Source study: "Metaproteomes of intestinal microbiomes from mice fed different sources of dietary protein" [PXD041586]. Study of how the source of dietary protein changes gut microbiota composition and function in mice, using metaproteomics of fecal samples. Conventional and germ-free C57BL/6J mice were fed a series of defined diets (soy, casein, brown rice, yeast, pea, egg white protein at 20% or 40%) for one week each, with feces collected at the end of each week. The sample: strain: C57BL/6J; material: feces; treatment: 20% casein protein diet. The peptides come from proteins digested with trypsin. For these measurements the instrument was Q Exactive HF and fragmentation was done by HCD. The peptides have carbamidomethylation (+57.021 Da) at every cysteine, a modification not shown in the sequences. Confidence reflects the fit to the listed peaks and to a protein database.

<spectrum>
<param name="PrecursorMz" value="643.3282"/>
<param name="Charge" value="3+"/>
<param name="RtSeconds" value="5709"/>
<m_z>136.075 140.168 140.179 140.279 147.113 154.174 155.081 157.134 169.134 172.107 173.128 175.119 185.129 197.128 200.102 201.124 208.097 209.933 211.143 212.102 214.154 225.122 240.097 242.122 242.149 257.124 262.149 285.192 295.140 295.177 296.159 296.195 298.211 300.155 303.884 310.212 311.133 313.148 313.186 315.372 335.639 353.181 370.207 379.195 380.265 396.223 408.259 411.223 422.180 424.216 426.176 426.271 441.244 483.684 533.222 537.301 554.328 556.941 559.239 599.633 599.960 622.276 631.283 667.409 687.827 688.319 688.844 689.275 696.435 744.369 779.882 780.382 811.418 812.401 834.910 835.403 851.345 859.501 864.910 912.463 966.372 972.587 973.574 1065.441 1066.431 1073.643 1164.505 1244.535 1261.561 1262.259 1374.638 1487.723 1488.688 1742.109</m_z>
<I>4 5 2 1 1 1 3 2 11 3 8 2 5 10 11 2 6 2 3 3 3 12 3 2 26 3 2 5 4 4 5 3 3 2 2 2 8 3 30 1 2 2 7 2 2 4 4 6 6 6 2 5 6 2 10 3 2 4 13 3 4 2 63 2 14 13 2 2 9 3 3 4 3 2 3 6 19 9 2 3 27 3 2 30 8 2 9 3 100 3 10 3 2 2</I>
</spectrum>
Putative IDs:
#1 LQQALLPVVDYEHCSR, very strong
Modified residues: only the fixed ones
Calculated monoisotopic mass: 1926.9622 Da
Precursor error: +0.3 ppm
Share of listed intensity explained: 76%
Bonds covered: 13 of 15
Assigned peaks: 1261.56 (y10) | 631.28 (y10(2+)) | 1065.44 (y8) | 313.19 (int(QAL)) | 966.37 (y7) | 242.15 (b2) | 851.35 (y6) | 687.83 (y11(2+)) | 559.24 (y4) | 225.12 (b2-NH3) | 200.10 (int(QA)) | 169.13 (int(PV-CO)) | 197.13 (int(PV)) | 533.22 (y8(2+)) | 1374.64 (y11) | 1164.51 (y9) | 370.21 (b3) | 424.22 (b4-NH3) | 835.40 (y14-NH3(2+)) | 422.18 (y3) | 441.24 (b4) | 411.22 (int(PVVD)) | 426.27 (int(QALL)) | 185.13 (int(AL)) | 136.08 (imm Y) | 780.38 (y13(2+) isotope) | 257.12 (int(QQ)) | 834.91 (y14-H2O(2+)) | 296.20 (int(PVV)) | 779.88 (y13(2+)) | 172.11 (int(QA-CO)) | 214.15 (a2) | 1487.72 (y12) | 1244.54 (y10-NH3) | 298.21 (int(ALL)) | 537.30 (b5-NH3) | 744.37 (y12(2+)) | 211.14 (int(LP)) | 310.21 (int(LPV)) | 157.13 (int(AL-CO)) | 554.33 (b5) | 335.64 (y5-H2O(2+)) | 262.15 (y2) | 483.68 (y7(2+)) | 667.41 (b6) | 353.18 (b3-NH3) | 622.28 (y10-H2O(2+)) | 175.12 (y1) | 426.18 (y6(2+))